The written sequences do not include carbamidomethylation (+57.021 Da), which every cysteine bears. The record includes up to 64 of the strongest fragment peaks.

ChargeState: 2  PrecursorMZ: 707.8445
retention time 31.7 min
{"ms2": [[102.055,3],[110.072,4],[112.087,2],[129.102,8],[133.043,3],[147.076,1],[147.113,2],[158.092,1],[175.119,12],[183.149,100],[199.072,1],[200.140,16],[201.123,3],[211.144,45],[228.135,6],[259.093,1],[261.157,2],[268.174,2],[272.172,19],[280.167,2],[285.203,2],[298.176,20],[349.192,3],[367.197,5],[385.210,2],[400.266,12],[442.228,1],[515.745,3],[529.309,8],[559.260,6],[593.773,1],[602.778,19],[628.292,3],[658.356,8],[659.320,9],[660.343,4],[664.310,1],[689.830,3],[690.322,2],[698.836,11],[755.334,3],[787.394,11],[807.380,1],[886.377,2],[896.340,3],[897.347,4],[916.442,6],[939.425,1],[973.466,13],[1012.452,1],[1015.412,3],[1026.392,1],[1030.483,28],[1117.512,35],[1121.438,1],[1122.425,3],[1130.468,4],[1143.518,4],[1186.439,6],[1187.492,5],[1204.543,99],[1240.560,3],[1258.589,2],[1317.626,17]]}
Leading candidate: PLSSGGEEEEKPR (confident)
Mods: none; Share of listed intensity explained: 84%; Cleavages seen: 12 of 12; Organism: Homo sapiens; Measured neutral mass: 1413.674 Da
Fragment ions: 102.055 Imm-E, 112.087 Imm-R-NH3, 158.092 y(1)-NH3, 175.119 y(1), 183.149 a(2), 201.123 int LS, 211.144 b(2), 259.093 int EE, 272.172 y(2), 280.167 b(3)-H2O, 298.176 b(3), 367.197 b(4)-H2O, 385.210 b(4), 400.266 y(3), 442.228 b(5), 515.745 y(9)++, 529.309 y(4), 559.260 y(10)++, 593.773 y(11)-H2O++, 602.778 y(11)++, 628.292 b(7), 658.356 y(5), 659.320 y(12)++, 698.836 precursor-H2O++, 787.394 y(6), 886.377 b(9), 916.442 y(7), 973.466 y(8), 1015.412 b(10), 1030.483 y(9), 1117.512 y(10), 1143.518 b(11), 1204.543 y(11), 1240.560 b(12), 1317.626 y(12)

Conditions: Biological source: Homo sapiens. Experimental condition: strain: OVISE; material: cultured cells; genotype: ARID1A mutant with tet-inducible wild-type ARID1A; treatment: doxycycline (ARID1A induction); dose: 1 µg/ml; time: 96 h; medium: RPMI 1640 with 10% fetal calf serum. Protease: trypsin. The peptide ions were fragmented by HCD.